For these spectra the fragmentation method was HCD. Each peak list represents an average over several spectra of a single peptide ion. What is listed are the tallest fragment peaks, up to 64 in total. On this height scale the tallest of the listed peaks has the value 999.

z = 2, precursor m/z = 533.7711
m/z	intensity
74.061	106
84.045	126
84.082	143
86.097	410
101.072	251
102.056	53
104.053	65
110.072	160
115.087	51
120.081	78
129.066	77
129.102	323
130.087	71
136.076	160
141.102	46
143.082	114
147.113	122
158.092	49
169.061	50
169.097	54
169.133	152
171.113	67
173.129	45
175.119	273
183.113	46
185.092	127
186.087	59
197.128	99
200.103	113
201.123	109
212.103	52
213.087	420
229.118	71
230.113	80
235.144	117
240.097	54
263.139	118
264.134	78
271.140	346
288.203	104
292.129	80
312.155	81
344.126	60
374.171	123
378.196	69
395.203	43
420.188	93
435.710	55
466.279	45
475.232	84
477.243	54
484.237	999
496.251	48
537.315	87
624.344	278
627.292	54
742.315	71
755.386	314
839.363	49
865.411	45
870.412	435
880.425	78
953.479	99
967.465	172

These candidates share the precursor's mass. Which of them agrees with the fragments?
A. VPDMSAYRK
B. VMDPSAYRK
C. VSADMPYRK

A. b and y ions matched: 12 for A, 6 for B and 5 for C.

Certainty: 99%
Ions assigned: Imm-K-NH3 84.082, Imm-M 104.053, y1-H2O 129.102, y1-NH3 130.087, Imm-Y 136.076, y1 147.113, a2 169.133, b2 197.128, b3 312.155, internal PDM 344.126, y6++ 378.196, y7++ 435.710, y3 466.279, y8-H2O++ 475.232, y8++ 484.237, y4 537.315, y5 624.344, y6 755.386, y7 870.412, y8 967.465